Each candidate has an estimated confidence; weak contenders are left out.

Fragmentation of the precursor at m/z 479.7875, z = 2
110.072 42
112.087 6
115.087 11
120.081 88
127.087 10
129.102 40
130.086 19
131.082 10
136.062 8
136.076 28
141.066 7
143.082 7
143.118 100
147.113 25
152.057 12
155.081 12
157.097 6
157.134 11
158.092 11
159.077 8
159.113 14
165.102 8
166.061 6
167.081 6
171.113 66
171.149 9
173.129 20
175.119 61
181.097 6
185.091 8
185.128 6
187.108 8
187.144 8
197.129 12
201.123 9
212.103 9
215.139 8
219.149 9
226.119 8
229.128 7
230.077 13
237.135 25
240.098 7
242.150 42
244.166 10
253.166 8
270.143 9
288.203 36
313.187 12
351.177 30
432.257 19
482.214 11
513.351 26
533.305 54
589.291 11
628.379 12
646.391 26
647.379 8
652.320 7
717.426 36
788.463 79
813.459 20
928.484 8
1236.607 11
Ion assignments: 175.119 = y1 +R, 432.257 = y4 +SVA, 533.305 = y5 +T, 646.391 = y6 +I, 717.426 = y7 +A, 788.463 = y8 +A, 171.113 = b2 +AV, 242.150 = b3 +A, 313.187 = b4 +A, 158.092 = y1-NH3, 229.128 = y2-NH3, 628.379 = y6-H2O, 143.118 = a2, 115.087 = internal AA-CO, 143.082 = internal AA, 157.134 = internal AI-CO, 159.113 = internal SV-CO, 185.128 = internal AI, 187.108 = internal SV, 187.144 = internal IT-CO, 197.129 = internal IT-H2O, 215.139 = internal IT, 112.087 = immonium R-NH3
First choice: AVAAITSVAR
Certainty: 0.99
Other possibilities: nothing close
Modified residues: none
Precursor mass error: -0.3 ppm
Share of listed intensity explained: 49%
Bonds covered: 6 of 9
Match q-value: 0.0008
From protein: WD repeat domain phosphoinositide-interacting protein 2 isoform X1 (LOC118264771, A0A9R0CY20)
Protein positions: 324-333
Organism: Spodoptera frugiperda
Precursor neutral mass: 957.560 Da
Residues the ladder does not order: A1-V2, S7-A9

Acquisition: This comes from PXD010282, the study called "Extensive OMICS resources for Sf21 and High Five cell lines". The study covers Spodoptera frugiperda and Trichoplusia ni. Conditions of this sample: strain: Sf21; material: cells; extract: tryptic peptides, high pH reversed-phase prefractionated; method: MaxQuant Andromeda peak list, HCD FTMS. The digesting enzyme was trypsin. Note that fragments of known charge are reported as if singly charged.